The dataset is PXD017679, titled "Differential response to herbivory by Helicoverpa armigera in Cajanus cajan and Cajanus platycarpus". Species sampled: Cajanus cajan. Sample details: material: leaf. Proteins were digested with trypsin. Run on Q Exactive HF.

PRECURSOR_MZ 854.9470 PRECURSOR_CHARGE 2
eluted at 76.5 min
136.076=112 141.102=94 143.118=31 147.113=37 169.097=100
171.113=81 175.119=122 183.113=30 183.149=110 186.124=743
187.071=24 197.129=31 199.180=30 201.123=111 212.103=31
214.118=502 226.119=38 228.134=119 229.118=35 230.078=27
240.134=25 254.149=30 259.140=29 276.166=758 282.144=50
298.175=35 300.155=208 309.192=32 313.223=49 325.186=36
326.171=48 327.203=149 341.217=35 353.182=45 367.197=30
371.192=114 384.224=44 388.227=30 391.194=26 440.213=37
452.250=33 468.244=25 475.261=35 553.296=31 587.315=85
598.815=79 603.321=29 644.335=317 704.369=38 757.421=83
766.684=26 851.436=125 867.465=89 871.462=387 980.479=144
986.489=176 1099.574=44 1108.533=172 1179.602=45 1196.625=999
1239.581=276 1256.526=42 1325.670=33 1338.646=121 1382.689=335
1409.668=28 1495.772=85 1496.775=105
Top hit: NVLGEPIDNLGPVDTR
Posterior probability: 0.99
Formula: C73H121N21O26
Monoisotopic mass: 1707.8792 Da
Matched intensity: 74%
Cleavages seen: 13 of 15
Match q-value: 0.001
Species: Cajanus cajan
Matched peaks:
175.119	y1
276.166	y2
391.194	y3
587.315	y5
644.335	y6
757.421	y7
871.462	y8
986.489	y9
1099.574	y10
1196.625	y11
598.815	y11 2+
1325.670	y12
1382.689	y13
1495.772	y14
214.118	b2
327.203	b3
384.224	b4
259.140	y2-NH3
1179.602	y11-NH3
309.192	b3-H2O
367.197	b4-NH3
186.124	a2
143.118	internal LG-CO
171.113	internal LG
187.071	internal GE
197.129	internal PV
201.123	internal ID-CO
228.134	internal NL
229.118	internal ID
230.078	internal DN
254.149	internal GPV
282.144	internal LGE-H2O
300.155	internal LGE
326.171	internal PID
440.213	internal PIDN
553.296	internal PIDNL
1496.775	y14 isotope